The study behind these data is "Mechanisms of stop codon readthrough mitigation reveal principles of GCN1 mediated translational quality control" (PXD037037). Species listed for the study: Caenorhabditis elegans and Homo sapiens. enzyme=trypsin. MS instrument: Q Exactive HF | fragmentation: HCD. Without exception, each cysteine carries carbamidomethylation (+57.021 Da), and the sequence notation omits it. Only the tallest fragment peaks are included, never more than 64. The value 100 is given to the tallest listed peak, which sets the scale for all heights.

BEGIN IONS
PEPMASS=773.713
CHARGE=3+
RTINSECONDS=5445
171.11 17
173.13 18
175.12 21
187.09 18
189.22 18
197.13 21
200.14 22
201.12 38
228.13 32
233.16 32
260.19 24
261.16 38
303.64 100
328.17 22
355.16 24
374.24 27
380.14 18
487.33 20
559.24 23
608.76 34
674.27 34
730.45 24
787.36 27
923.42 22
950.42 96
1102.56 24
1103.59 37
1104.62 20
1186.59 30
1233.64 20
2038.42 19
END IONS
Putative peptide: TREGN[Deamidated]DLYHEMIESGVINLK
Conf.: very likely
Mods: deamidation on N5
Theoretical neutral mass: 2318.1213 Da
Matched intensity: 38%
Backbone bonds with an ion: 9 of 19
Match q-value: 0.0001
Precursor neutral mass: 2318.117 Da
Order taken from the database: T1-N5, H9-E10, M11-E13, S14-V16, L19-K20
Peak annotations: 260.19 y2 +LK, 374.24 y3 +N, 487.33 y4 +I, 730.45 y7 +SGV, 1103.59 y10 +MIE, 559.24 b5, 674.27 b6 +D, 787.36 b7 +L, 950.42 b8 +Y, 608.76 b10++ +HE